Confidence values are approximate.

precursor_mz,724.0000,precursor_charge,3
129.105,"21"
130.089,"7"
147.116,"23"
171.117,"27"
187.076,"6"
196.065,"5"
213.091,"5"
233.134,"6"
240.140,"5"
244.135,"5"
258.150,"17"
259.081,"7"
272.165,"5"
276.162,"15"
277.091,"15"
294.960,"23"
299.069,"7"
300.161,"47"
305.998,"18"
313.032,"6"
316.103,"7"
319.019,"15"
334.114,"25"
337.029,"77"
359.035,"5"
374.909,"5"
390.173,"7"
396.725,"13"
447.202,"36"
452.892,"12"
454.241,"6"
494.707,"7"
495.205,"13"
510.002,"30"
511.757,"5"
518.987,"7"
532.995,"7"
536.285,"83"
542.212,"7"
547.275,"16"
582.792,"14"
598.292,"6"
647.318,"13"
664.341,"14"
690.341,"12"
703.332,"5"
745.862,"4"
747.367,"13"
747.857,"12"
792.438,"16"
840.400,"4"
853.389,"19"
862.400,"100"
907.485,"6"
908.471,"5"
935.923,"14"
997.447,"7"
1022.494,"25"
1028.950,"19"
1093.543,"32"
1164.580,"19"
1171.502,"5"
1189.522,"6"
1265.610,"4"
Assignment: LGEM[Oxidation]WSEQSAKDKQPYEQ 60%
Fragment matches:
- 862.400: y14^2
- 935.923: y15^2
- 1028.950: y17^2
- 300.161: b3
- 853.389: y14-18^2
- 272.165: a3

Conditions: Taxonomy: Homo sapiens. The fragments were produced by HCD.